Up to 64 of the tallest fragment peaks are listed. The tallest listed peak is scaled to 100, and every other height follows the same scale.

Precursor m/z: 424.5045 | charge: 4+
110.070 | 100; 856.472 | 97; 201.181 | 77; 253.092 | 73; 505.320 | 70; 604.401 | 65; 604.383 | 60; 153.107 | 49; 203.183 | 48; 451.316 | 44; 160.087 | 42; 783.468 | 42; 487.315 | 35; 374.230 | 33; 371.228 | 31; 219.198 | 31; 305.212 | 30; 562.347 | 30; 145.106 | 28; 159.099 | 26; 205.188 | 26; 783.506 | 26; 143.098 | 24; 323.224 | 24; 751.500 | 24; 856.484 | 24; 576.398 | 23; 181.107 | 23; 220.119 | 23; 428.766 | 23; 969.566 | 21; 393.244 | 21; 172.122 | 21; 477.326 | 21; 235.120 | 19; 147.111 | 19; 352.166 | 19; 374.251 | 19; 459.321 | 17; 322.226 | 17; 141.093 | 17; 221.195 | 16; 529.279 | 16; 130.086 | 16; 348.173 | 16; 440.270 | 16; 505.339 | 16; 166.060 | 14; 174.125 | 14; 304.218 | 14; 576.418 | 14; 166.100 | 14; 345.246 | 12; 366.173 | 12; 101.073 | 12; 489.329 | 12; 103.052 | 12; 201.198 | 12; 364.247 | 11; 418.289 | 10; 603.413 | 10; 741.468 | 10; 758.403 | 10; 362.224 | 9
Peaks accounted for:
| m/z | ion |
|---|---|
| 451.316 | y1 +K(itraq8) |
| 505.320 | b2 +(itraq8)-SL |
| 604.401 | b3 +V |
| 741.468 | b4 +H |
| 371.228 | b4^2 |
| 856.484 | b5 +D |
| 969.566 | b6 +L |
| 562.347 | y2-NH3 |
| 487.315 | b2-H2O |
| 362.224 | b4-H2O^2 |
| 364.247 | a1 |
| 477.326 | a2 |
| 576.398 | a3 |
| 110.070 | H immonium |
| 305.212 | whole tag |
Peptide: (itraq8)-SLVHDLFQK(itraq8)
Est. probability: 99%
Other contenders: none
Elemental formula: C64[13C]14H127N19[15N]2O20
Calculated mass: 1693.9977 Da
Precursor error: -5.2 ppm
Backbone bonds with an ion: 6 of 8
Taxon: Mus musculus
Precursor neutral mass: 1693.989 Da
Residues the ladder does not order: S1-L2, F7-Q8

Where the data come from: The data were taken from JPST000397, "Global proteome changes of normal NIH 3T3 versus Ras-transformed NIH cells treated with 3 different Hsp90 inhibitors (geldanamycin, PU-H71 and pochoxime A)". Species of origin: Mus musculus. Enzyme: trypsin. Mass spectrometer used: TripleTOF 5600.